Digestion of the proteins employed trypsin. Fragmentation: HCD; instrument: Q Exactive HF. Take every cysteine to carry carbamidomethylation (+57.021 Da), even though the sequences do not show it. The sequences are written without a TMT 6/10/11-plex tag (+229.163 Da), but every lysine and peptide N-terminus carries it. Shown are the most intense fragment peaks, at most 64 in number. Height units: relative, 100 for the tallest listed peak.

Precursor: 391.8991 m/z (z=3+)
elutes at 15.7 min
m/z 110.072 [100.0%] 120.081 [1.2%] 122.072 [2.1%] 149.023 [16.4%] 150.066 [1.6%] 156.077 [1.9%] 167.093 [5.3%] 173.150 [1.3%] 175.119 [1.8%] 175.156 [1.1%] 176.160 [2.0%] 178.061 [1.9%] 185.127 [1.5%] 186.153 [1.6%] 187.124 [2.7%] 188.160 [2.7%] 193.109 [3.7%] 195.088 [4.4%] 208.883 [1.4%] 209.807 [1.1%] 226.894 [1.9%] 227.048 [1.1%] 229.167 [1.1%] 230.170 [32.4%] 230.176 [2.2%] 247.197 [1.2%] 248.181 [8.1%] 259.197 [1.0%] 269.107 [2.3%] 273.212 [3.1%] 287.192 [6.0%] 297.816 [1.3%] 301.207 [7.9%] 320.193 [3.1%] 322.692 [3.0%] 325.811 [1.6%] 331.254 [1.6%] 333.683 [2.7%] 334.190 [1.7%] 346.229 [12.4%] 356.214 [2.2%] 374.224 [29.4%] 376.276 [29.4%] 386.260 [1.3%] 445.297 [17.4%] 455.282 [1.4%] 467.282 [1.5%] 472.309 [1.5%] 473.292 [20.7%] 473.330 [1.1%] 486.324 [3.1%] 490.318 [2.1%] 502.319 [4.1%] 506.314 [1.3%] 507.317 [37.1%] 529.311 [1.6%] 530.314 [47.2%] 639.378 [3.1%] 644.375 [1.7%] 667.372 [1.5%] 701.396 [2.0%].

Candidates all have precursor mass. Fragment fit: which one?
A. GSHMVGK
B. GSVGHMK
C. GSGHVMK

The peptide is GSVGHMK (B). How many b and y ions does each candidate match? 3 for A, 11 for B and 6 for C.

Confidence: near certain
Fragment assignments:
| m/z | ion |
|---|---|
| 110.072 | H immonium |
| 167.093 | internal-GH-CO |
| 195.088 | internal-GH |
| 230.170 | tag ion |
| 259.197 | a1 |
| 269.107 | internal-HM |
| 287.192 | b1 |
| 322.692 | y3++ |
| 334.190 | b5++ |
| 346.229 | a2 |
| 356.214 | b2-H2O |
| 374.224 | b2 |
| 376.276 | y1 |
| 445.297 | a3 |
| 455.282 | b3-H2O |
| 473.292 | b3 |
| 502.319 | a4 |
| 507.317 | y2 |
| 530.314 | b4 |
| 639.378 | a5 |
| 644.375 | y3 |
| 667.372 | b5 |
| 701.396 | y4 |